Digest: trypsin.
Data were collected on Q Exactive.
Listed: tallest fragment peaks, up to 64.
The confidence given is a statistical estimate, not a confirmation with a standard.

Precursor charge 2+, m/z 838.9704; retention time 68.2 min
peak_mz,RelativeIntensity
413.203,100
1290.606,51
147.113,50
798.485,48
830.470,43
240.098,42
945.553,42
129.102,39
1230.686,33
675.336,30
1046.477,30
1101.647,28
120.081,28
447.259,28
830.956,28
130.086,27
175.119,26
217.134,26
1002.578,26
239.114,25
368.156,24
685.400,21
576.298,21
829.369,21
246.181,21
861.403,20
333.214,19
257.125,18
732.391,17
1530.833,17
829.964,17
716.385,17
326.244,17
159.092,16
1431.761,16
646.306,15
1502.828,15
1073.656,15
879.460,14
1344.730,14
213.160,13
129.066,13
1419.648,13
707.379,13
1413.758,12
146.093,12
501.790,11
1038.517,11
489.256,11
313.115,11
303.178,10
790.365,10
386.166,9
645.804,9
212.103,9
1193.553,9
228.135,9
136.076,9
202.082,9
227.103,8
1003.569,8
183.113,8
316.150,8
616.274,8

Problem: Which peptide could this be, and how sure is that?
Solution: RISTNLLFGVENSVK - near certain, 99%

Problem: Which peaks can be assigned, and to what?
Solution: 120.081 [immonium F] | 129.102 [y1-H2O] | 130.086 [y1-NH3] | 147.113 [y1] | 202.082 [int NS] | 228.135 [int NL] | 246.181 [y2] | 333.214 [y3] | 447.259 [y4] | 501.790 [b9^2] | 576.298 [y5] | 685.400 [b6] | 707.379 [b13-H2O^2] | 716.385 [b13^2] | 732.391 [y7] | 798.485 [b7] | 829.964 [prec-H2O^2] | 879.460 [y8] | 945.553 [b8] | 1002.578 [b9] | 1073.656 [a10] | 1101.647 [b10] | 1230.686 [b11] | 1344.730 [b12] | 1413.758 [b13-H2O] | 1431.761 [b13] | 1502.828 [y14-H2O] | 1530.833 [b14]

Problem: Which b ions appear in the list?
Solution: b6, b7, b8, b9, b10, b11, b12, b13 and b14.

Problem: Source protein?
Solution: Dipeptidyl-peptidase (MXAN_3774, Q1D5W7), residues 313 to 327.